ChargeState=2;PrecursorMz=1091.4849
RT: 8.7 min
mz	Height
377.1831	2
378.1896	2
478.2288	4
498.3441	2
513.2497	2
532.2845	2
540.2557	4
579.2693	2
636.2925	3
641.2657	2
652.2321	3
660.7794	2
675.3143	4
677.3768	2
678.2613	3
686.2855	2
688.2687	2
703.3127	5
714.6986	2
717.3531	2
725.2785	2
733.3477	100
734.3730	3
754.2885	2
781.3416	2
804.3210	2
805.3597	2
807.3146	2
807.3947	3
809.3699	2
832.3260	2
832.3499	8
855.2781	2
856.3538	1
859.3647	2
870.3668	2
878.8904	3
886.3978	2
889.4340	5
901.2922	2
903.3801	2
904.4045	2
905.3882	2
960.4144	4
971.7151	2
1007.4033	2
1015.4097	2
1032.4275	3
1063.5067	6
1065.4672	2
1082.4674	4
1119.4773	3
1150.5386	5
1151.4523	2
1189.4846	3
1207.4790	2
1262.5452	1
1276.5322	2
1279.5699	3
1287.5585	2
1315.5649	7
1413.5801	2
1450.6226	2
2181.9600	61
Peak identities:
377.1831 → y3
478.2288 → y4
540.2557 → b4
579.2693 → y5
636.2925 → y6
675.3143 → a5
686.2855 → b5-NH3
703.3127 → b5
733.3477 → y7
832.3499 → b6
870.3668 → y17-NH3++
878.8904 → y17++
889.4340 → y9
903.3801 → b7
960.4144 → y18++
1015.4097 → b8-NH3
1032.4275 → b8
1063.5067 → y11
1082.4674 → precursor-H2O++
1119.4773 → b9
1150.5386 → y12
1189.4846 → b10-NH3
1262.5452 → y13-NH3
1279.5699 → y13
2181.9600 → precursor
Call: YVYNYEAESSSGVPGTTDSR [almost certain]
Modifications: none
Molecular formula: C93H136N24O37
Precursor error: +2.5 ppm
Cleavages seen: 14 of 19
Observed mass: 2180.955 Da
Stretches of unproven order: Y1-V2, G12-V13, D18-R20

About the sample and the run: Digestion of the proteins employed trypsin.